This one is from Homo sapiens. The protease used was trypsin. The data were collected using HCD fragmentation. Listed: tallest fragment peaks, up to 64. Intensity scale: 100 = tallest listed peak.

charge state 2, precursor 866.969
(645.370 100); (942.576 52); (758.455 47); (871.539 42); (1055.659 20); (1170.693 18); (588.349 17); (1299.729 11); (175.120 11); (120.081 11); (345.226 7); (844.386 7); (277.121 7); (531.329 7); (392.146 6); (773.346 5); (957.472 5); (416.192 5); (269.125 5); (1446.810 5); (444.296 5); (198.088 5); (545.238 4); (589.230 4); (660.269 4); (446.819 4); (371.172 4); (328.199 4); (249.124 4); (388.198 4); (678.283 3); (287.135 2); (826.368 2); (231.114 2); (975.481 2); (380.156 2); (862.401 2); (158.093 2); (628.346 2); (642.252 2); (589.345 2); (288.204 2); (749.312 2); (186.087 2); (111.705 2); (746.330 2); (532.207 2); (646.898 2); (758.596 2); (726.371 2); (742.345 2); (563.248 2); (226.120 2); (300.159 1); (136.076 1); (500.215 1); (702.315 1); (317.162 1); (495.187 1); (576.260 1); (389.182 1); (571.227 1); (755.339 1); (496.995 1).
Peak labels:
y1 +R: 175.120
y2 +I: 288.204
y3 +G: 345.226
y4 +V: 444.296
y5 +S: 531.329
y6 +G: 588.349
y7 +G: 645.370
y8 +L: 758.455
y9 +L: 871.539
y10 +A: 942.576
y11 +L: 1055.659
y12 +D: 1170.693
y13 +E: 1299.729
y14 +F: 1446.810
b3 +AGG: 186.087
b4 +T: 287.135
b6 +FE: 563.248
b7 +D: 678.283
b9 +LA: 862.401
b10 +L: 975.481
y3-NH3: 328.199
y7-NH3: 628.346
b4-H2O: 269.125
b5-H2O: 416.192
b6-H2O: 545.238
b7-H2O: 660.269
b8-H2O: 773.346
b9-H2O: 844.386
b10-H2O: 957.472
a3: 158.093
TF-H2O internal: 231.114
TF internal: 249.124
FE internal: 277.121
DLA internal: 300.159
FED internal: 392.146
immonium F: 120.081
Proposed sequence: AGGTFEDLALLGGSVGIR, firm
Chemical formula: C76H125N21O25; Calculated monoisotopic mass: 1731.9155 Da; Cleavages seen: 15 of 17; Protein's organism: Homo sapiens; Order not fixed by the main ion series: A1-G3